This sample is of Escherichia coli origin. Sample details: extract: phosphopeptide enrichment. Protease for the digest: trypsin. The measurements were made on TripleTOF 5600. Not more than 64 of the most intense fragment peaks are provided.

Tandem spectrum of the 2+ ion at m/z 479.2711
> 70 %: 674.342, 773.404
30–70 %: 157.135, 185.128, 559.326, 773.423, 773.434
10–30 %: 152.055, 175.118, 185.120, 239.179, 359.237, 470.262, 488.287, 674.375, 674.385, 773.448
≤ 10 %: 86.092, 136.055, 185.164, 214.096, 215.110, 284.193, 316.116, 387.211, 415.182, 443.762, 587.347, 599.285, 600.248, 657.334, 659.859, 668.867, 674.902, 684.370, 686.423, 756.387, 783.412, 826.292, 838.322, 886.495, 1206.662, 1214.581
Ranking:
1. ALVDAELAR (high)
PTMs: none | Chemical formula: C41H72N12O14 | Error: -1.5 ppm | Intensity explained: 54% | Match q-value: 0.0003 | Taxon: Escherichia coli | Measured neutral mass: 956.528 Da | Order taken from the database: L7-A8
Peak labels: a2+ at 157.135, y1+ at 175.118, b2+ at 185.128, b3+ at 284.193, int(DAE) at 316.116, y3+ at 359.237, y7++ at 387.211, int(VDAE) at 415.182, y8++ at 443.762, b5+ at 470.262, y4+ at 488.287, y5+ at 559.326, y6+ at 674.342, y7-NH3+ at 756.387, y7+ at 773.423, b8+ at 783.412, y8+ at 886.495